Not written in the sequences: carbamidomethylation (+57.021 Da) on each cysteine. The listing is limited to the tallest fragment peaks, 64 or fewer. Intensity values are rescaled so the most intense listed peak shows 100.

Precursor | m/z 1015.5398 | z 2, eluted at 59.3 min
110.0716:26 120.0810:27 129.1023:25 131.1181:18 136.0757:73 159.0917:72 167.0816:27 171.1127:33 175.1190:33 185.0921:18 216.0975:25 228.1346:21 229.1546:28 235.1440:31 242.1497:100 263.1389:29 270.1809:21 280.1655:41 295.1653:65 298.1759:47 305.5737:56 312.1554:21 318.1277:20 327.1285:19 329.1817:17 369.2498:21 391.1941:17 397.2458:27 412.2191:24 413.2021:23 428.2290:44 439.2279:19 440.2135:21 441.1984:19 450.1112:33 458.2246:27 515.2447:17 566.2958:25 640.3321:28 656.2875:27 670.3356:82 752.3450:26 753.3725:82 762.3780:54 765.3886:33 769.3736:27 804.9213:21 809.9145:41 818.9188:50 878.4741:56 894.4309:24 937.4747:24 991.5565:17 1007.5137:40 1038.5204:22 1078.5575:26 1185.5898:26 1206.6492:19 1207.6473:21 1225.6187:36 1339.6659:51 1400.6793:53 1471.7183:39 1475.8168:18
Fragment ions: y2 (295.17), b5 (515.24), b8 (894.43), b9 (1007.51), b10 (1078.56), b11 (1225.62), b12 (1339.67), b12^2+ (670.34), b14^2+ (762.38), b15^2+ (818.92), b14-H2O^2+ (753.37), b15-H2O^2+ (809.91), internal-PSL-H2O (280.17), internal-PSL (298.18), internal-KAE (329.18), internal-PSLV (397.25), internal-NPSL (412.22), imm H (110.07), imm F (120.08), imm Y (136.08)
Putative peptide: ADKAELEHIAFNPSLVYL, strong, 90%
Mods: none | Molecular formula: C94H144N22O28 | Calculated monoisotopic mass: 2029.0520 Da | Error: +6.4 ppm | Backbone bonds with an ion: 9 of 17 | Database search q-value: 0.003 | Source protein: Collagen alpha-3(VI) chain (Col6a3, E9PWQ3) | Residues: 780-797 | Neutral mass: 2029.065 Da

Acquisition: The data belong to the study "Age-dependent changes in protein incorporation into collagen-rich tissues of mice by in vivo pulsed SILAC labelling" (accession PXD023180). Sample origin: Mus musculus. The sample: treatment: pulsed SILAC heavy lysine diet. Digest: trypsin. The technique used to fragment the peptides was HCD.